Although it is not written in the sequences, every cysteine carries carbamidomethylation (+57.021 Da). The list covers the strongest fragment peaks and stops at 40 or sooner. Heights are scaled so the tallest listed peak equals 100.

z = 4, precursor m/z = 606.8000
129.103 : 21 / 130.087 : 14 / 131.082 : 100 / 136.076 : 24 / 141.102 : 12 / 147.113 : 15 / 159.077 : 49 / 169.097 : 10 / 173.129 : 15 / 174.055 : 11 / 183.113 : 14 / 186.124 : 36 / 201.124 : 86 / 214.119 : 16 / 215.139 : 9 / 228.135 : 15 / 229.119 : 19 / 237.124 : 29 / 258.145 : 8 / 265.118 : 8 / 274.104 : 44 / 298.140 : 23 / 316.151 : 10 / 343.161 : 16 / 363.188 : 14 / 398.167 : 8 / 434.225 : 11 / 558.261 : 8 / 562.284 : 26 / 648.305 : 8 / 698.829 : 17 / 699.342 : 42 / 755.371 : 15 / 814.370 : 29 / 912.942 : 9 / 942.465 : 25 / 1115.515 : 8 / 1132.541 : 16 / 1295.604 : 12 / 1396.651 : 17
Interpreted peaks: 147.11 (y1 +K), 363.19 (y3 +SE), 434.23 (y4 +A), 562.28 (y6 +GA), 699.34 (y7 +H), 814.37 (y8 +D), 942.47 (y9 +K), 1132.54 (y10 +W[Trp->Kynurenin]), 1295.60 (y11 +Y), 648.31 (y11^2), 1396.65 (y12 +T), 698.83 (y12^2), 755.37 (y13^2 +I), 912.94 (y16^2 +DSI), 159.08 (b2 +SA), 274.10 (b3 +D), 129.10 (y1-18), 130.09 (y1-17), 258.15 (y2-18), 1115.52 (y10-17), 558.26 (y10-17^2), 131.08 (a2), 173.13 (internal SI-28), 183.11 (internal SI-18), 186.12 (internal NV-28), 201.12 (internal SI), 214.12 (internal NV), 215.14 (internal IT), 228.14 (internal LN), 229.12 (internal DL), 237.12 (internal TY-28), 265.12 (internal TY), 298.14 (internal DSI-18), 316.15 (internal DSI), 343.16 (internal DLN), 136.08 (immonium Y)
Potential peptides: {"SADLNVDSIITYW[Trp->Kynurenin]KDHGAASEK": "good"}
PTMs: oxidation to kynurenine on W13; Molecular formula: C105H162N28O38; Calculated monoisotopic mass: 2423.1605 Da; Precursor mass error: +4.3 ppm; Matched intensity: 95%; Bonds covered: 14 of 21; Protein: Chitinase-like protein 4 (Chil4, Q91Z98); Protein's organism: Mus musculus; Neutral mass: 2423.171 Da; Stretches of unproven order: S1-A2, L4-V6, D7-I9, G17-A18, S20-E21

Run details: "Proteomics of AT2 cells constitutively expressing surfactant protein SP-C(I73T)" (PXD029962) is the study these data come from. Organism of origin: Mus musculus. The sample: strain: C57BL/6J; material: isolated lung alveolar type 2 cells; genotype: Sftpc I73T knock-in (I73T/CreERT). Proteolysis: trypsin. Spectra were acquired by HCD fragmentation; the instrument was Q Exactive HF.